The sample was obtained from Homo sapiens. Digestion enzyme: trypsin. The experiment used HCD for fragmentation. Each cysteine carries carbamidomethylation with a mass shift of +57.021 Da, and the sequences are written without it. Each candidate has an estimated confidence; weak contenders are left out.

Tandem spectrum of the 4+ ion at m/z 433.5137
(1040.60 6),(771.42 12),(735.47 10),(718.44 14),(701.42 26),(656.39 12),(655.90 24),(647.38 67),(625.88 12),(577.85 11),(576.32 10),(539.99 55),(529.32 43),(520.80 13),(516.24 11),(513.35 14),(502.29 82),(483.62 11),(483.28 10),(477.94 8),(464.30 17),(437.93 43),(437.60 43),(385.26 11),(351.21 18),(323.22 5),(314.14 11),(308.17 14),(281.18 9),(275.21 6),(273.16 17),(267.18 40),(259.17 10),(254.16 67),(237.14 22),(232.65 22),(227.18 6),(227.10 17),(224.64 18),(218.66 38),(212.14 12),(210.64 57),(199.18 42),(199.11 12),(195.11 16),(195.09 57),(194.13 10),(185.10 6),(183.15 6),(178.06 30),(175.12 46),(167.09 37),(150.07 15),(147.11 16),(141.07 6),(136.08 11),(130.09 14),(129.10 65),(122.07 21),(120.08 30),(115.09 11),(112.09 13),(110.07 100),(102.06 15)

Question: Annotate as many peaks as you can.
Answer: 110.07 (imm H); 112.09 (imm R-NH3); 175.12 (y(1)); 199.18 (a(2)); 227.18 (b(2)); 308.17 (int. LGH); 351.21 (int. PRP); 385.26 (y(3)); 437.60 (y(11)^3); 437.93 (y(11)^3 iso1); 464.30 (int. PRPL); 483.28 (y(12)^3); 483.62 (y(12)^3 iso1); 502.29 (y(13)^3); 520.80 (y(9)-NH3^2); 529.32 (y(9)^2); 539.99 (y(14)^3); 576.32 (int. PRPPQ); 647.38 (y(11)-NH3^2); 655.90 (y(11)^2); 718.44 (y(6)-NH3); 735.47 (y(6)); 1040.60 (y(9)-NH3)

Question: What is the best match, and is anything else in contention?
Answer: LLGHPRPPQPPRPLR
Match probability: 99%

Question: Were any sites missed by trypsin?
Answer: Zero missed sites.